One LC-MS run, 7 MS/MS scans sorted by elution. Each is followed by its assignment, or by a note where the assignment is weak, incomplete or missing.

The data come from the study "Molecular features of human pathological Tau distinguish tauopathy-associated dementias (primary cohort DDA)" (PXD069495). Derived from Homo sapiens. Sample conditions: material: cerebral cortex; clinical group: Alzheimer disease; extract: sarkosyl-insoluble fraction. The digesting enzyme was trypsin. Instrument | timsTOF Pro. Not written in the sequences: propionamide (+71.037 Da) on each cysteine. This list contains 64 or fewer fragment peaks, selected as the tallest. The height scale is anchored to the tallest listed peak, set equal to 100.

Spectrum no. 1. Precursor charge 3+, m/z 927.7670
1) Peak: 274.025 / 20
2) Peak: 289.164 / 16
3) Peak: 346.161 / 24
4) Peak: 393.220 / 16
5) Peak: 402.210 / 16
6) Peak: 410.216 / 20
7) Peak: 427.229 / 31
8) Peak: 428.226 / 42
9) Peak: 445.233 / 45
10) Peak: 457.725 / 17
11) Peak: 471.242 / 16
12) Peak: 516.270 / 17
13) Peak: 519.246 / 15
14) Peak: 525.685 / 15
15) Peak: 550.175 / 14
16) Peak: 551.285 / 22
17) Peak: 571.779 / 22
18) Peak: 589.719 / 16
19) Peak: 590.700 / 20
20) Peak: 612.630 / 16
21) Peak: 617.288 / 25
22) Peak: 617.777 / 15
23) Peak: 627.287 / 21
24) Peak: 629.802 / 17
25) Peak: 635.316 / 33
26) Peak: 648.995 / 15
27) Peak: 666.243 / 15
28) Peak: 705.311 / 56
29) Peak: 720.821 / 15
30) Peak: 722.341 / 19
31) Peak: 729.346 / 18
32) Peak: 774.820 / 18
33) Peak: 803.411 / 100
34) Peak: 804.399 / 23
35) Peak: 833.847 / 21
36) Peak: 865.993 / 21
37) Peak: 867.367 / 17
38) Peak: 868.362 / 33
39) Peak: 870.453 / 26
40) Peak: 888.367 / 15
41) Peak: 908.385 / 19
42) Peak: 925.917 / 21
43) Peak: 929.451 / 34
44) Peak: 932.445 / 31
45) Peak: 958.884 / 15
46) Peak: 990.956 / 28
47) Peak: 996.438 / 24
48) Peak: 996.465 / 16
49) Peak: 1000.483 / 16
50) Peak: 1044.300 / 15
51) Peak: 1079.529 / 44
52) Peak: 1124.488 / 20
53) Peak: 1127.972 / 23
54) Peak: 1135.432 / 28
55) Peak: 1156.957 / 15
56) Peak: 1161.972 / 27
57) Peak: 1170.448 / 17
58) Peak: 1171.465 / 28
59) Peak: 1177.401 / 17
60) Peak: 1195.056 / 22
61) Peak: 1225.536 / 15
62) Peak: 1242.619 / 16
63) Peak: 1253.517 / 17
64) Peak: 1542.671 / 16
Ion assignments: y(3) (393.22) | y(7)^2 (402.21) | y(8)-18^2 (457.73) | y(10)^2 (627.29) | y(5) (635.32) | b(13)-17^2 (720.82) | b(13)^2 (729.35) | y(7) (803.41) | b(8) (929.45) | y(8) (932.45) | b(9) (1000.48) | y(9) (1079.53) | b(21)^2 (1195.06) | b(11) (1242.62)
Peptide: AYHEQ(deam)LSVAEITNACFEPANQM(ox)VK 0.80; alternatively something unlisted 0.20

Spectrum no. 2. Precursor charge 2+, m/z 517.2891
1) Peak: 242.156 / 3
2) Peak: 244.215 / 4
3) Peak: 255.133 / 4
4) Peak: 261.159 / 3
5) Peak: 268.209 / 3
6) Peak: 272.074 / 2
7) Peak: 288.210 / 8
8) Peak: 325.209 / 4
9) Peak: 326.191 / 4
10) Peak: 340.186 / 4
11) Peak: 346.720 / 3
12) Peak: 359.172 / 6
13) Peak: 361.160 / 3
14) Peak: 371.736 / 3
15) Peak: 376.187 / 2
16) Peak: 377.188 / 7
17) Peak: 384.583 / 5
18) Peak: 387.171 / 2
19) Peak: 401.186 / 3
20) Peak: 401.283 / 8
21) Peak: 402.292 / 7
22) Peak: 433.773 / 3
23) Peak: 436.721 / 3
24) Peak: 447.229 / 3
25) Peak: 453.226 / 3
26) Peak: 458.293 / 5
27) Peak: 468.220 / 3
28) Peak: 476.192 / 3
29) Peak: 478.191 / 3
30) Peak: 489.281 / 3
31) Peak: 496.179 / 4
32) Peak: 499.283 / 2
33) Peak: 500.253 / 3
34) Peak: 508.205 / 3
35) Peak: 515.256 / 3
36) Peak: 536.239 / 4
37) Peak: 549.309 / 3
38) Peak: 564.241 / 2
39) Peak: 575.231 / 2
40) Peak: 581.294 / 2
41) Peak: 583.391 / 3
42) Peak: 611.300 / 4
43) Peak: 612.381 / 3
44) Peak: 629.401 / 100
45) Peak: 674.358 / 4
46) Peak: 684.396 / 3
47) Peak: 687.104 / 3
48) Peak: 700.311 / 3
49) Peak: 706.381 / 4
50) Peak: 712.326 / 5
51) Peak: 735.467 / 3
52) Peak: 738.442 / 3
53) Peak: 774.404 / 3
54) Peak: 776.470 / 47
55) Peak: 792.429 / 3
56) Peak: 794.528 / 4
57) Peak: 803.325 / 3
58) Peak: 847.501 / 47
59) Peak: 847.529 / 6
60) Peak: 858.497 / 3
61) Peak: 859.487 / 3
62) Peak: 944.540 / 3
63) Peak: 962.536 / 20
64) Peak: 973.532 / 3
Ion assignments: internal-FL (261.16) | internal-FLD (376.19) | b(4)-18 (387.17) | b(5)-18 (500.25) | y(5)-17 (612.38) | y(5) (629.40) | y(6) (776.47) | y(7) (847.50) | y(8) (962.54)
Peptide: ADAFLDLIR 0.99
Error: +3.1 ppm
Bond coverage: 4 of 8
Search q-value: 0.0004
Protein: Excitatory amino acid transporter 1 (SLC1A3, P43003)

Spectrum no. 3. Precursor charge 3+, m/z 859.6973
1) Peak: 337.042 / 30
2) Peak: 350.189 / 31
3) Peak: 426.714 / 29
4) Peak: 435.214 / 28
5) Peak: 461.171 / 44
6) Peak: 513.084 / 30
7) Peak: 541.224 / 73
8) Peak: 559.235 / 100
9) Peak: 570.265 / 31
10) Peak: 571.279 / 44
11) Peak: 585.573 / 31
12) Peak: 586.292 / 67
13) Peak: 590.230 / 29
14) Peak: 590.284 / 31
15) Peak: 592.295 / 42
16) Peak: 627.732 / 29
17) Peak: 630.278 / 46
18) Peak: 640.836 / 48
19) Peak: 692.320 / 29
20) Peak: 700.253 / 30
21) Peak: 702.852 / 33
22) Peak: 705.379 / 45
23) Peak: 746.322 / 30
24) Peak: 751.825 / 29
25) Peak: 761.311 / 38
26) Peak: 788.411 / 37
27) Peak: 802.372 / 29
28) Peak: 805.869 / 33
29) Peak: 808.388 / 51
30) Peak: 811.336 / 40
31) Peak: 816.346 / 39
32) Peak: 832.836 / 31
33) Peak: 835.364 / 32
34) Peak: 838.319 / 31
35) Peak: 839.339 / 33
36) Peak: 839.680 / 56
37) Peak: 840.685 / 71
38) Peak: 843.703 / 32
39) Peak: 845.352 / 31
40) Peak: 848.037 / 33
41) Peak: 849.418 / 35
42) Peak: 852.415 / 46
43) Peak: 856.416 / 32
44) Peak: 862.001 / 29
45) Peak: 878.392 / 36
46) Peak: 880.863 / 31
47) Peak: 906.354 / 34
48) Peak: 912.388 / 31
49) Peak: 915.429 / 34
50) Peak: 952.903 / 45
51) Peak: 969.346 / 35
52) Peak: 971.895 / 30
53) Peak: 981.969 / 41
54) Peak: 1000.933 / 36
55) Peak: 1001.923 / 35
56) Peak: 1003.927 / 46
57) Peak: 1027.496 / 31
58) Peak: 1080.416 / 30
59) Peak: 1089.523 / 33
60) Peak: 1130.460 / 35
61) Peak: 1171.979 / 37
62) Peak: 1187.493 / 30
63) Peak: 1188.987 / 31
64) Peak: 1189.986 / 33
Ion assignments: y(8)^2 (426.71) | b(5) (513.08) | y(10)^2 (570.27) | y(6) (592.30) | y(7) (705.38) | y(8)-64 (788.41) | y(15)^2 (805.87) | y(8) (852.42) | b(11) (1080.42) | y(23)^2 (1188.99)
Peptide: AEGSDVANAVLDGADCIM(ox)LSGETAK plus an iron(III) ion in place of three protons (+52.911 Da), site not determined 0.40; alternatively something unlisted 0.60

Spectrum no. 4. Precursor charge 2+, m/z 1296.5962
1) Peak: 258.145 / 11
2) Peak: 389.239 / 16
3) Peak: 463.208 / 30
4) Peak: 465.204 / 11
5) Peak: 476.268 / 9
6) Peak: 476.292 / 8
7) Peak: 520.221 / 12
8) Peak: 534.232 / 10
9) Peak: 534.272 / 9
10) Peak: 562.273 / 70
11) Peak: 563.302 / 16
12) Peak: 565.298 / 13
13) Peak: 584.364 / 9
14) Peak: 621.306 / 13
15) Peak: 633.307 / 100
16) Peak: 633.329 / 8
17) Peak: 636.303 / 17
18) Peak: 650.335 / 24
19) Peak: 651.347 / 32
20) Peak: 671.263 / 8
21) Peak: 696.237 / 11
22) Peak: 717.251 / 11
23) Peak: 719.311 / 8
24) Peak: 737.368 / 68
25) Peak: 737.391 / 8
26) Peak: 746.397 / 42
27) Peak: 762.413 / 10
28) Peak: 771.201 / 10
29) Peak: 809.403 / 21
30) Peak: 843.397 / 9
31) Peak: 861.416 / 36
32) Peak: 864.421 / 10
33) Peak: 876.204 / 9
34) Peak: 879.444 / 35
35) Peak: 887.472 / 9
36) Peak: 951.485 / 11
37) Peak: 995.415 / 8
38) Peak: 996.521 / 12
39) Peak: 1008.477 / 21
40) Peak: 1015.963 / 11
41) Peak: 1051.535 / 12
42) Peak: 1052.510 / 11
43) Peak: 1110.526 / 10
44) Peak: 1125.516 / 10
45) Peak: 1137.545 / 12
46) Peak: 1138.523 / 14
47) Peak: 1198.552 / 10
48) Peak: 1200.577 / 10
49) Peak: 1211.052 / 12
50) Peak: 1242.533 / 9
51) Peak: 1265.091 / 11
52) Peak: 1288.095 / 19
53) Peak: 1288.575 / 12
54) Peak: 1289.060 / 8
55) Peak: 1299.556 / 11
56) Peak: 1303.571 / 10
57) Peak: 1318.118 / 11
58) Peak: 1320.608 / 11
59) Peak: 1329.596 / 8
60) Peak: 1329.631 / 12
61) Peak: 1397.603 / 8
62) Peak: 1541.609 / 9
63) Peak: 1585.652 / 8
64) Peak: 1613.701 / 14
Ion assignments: -
Peptide: no peptide assigned

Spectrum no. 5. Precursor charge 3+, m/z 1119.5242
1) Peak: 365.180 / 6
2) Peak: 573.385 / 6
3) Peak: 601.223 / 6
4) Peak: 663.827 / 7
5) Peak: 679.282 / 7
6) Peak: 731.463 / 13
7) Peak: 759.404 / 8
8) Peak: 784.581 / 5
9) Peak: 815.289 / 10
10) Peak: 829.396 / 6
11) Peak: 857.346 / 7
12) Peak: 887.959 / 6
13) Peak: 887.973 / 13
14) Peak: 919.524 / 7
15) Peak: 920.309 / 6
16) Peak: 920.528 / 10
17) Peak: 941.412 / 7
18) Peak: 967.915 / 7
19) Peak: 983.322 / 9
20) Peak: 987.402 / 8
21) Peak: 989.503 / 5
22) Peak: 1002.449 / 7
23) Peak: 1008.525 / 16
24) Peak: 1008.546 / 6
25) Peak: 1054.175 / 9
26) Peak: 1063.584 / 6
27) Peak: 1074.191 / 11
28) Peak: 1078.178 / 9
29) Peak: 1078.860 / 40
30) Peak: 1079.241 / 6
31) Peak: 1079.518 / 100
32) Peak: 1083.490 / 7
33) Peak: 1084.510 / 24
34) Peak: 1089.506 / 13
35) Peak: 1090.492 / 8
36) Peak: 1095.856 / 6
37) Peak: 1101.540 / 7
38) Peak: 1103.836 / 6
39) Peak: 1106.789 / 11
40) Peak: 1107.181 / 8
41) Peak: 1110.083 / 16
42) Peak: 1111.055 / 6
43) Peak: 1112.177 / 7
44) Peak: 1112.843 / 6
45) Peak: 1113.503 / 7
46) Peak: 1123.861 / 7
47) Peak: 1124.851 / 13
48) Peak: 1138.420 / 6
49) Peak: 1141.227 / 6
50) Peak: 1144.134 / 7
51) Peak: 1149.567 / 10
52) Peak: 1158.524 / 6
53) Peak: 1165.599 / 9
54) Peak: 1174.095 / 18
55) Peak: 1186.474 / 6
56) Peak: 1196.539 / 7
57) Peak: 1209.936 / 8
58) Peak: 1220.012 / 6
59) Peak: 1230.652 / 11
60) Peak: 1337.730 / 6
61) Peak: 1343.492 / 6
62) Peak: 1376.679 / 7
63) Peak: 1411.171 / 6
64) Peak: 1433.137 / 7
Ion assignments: y(7) (731.46) | y(17)-18^2 (759.40) | y(9) (919.52) | y(9) isotope (920.53) | y(11) (1063.58) | y(23)^2 (1110.08) | p-17^3 (1113.50) | y(24)-17^2 (1165.60) | y(24)^2 (1174.10) | y(25)^2 (1230.65)
Peptide: ESESCDCLQGFQLTHSLGGGTGSGMGTLLISK picked at isotope +1 0.55; alternatively something unlisted 0.45

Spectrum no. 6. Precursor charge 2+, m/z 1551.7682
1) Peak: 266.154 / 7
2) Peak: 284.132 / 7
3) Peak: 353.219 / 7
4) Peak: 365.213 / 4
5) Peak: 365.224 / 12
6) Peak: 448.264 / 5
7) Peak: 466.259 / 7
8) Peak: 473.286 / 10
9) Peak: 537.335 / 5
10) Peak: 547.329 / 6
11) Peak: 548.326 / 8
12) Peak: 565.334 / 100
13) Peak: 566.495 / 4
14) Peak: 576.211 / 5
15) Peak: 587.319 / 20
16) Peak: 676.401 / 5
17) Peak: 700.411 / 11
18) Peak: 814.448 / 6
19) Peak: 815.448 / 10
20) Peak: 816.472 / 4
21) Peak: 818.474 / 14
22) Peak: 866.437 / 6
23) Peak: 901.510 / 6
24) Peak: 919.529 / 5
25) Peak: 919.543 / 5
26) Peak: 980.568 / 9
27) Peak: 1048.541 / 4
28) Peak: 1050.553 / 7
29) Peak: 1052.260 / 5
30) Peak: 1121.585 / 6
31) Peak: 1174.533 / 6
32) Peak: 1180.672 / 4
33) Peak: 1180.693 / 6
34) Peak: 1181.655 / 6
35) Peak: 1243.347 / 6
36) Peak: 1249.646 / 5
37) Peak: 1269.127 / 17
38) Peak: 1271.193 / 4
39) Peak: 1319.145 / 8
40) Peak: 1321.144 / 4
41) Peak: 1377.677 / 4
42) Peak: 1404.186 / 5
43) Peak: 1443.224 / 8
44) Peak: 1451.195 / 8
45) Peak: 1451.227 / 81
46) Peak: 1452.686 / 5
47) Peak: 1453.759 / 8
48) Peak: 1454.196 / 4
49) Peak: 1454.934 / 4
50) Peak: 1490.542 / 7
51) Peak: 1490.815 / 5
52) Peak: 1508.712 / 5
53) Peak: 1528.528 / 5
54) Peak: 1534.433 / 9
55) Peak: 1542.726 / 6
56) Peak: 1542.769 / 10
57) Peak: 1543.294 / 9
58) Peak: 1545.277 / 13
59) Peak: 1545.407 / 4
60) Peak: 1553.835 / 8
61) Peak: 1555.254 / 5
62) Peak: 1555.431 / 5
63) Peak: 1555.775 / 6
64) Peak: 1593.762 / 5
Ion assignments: internal-VPGV (353.22) | b(5)-18 (448.26) | b(5) (466.26) | y(4) (473.29) | b(6)-18 (547.33) | b(6) (565.33) | y(5) (587.32) | y(6) (700.41) | y(7) (814.45) | y(7) isotope (815.45) | b(9) (818.47) | b(10)-18 (901.51) | b(10) (919.53) | y(9) (1048.54) | y(24)^2 (1269.13) | y(12) (1377.68) | y(28)^2 (1451.23) | b(16)-18 (1490.82) | p-17^2 (1542.77) | y(14) (1593.76)
Peptide: TVPPAVPGVTFLSGGQSEEEASFNLNAINR picked at isotope +1 0.35; alternatively something unlisted 0.65

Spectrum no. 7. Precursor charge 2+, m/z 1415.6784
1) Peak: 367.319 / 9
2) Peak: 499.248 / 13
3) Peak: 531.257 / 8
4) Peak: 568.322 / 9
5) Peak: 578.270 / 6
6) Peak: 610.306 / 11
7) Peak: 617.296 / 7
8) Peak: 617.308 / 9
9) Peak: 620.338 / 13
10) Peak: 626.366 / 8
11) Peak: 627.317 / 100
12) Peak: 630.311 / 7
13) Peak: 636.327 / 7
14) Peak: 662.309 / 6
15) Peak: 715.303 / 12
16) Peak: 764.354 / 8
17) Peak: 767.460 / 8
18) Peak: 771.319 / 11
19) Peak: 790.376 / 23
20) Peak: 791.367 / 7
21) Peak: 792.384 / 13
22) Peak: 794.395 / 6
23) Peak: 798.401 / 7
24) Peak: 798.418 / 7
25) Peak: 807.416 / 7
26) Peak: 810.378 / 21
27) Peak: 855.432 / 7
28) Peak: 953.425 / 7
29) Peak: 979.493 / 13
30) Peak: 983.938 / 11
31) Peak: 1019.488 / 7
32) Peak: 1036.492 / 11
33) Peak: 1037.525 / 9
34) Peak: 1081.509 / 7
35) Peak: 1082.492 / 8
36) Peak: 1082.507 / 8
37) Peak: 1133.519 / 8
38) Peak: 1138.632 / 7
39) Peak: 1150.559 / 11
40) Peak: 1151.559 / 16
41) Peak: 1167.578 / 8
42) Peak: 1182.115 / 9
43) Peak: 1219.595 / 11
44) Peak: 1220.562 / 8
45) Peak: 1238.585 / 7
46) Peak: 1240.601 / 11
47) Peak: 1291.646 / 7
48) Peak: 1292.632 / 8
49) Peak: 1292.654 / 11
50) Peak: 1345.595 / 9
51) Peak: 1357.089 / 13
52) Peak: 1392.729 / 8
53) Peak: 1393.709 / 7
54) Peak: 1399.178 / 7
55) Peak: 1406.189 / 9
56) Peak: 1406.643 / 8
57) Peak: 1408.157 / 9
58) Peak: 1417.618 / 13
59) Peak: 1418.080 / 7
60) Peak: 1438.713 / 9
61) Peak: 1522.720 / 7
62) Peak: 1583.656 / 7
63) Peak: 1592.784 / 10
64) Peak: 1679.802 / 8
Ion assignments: b(5) (499.25) | y(5) (627.32) | b(6) (662.31) | y(6) (790.38) | b(7)-18 (791.37) | y(7) (953.43) | b(9) (979.49) | b(10)-17 (1019.49) | b(10) (1036.49) | y(8) (1081.51) | y(8) isotope (1082.51) | b(11)-18 (1133.52) | b(11) (1151.56) | b(12)-18 (1220.56) | b(12) (1238.59) | y(10) (1291.65) | p-18^2 (1406.64) | y(11) (1438.71) | y(13) (1592.78) | y(14) (1679.80)
Peptide: VGNVEYFGLGN(deam)SPGFPLQYYPYYGK 0.55; alternatively VGNVEYFGLGNSPGFPLQYYPYYGK picked at isotope +1 0.40
Protein: Sodium/potassium-transporting ATPase subunit beta-1 (ATP1B1, P05026)